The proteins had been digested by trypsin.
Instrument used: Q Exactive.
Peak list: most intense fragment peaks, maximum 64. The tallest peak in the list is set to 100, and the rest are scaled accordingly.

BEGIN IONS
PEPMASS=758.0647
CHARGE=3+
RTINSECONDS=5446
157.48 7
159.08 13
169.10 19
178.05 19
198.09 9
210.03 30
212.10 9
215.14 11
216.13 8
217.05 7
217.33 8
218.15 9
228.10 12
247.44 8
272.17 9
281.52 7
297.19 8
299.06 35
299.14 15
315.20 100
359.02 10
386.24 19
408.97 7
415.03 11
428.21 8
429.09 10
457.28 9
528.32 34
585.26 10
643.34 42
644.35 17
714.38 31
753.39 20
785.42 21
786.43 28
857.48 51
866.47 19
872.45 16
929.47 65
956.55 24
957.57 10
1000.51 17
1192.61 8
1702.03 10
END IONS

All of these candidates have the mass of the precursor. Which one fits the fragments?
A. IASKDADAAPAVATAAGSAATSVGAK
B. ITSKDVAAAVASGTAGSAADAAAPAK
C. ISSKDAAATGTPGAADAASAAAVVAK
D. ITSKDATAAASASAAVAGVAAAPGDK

Option: B; peptide: ITSKDVAAAVASGTAGSAADAAAPAK. b and y ions matched in the spectrum: 2 for A, 16 for B, 3 for C and 2 for D.

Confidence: 0.99
Marked peaks: y3 at 315.20 | y11 at 929.47 | b9 at 857.48 | y7 at 643.34 | y6 at 528.32 | y8 at 714.38 | b8 at 786.43 | b10 at 956.55 | y9 at 785.42 | y4 at 386.24 | int AP at 169.10 | y12 at 1000.51 | b6 at 644.35 | y10 at 872.45 | int AS at 159.08 | b2 at 215.14 | y5 at 457.28 | y2 at 218.15 | y10-NH3(2+) at 428.21 | y3-H2O at 297.19 | int SK at 216.13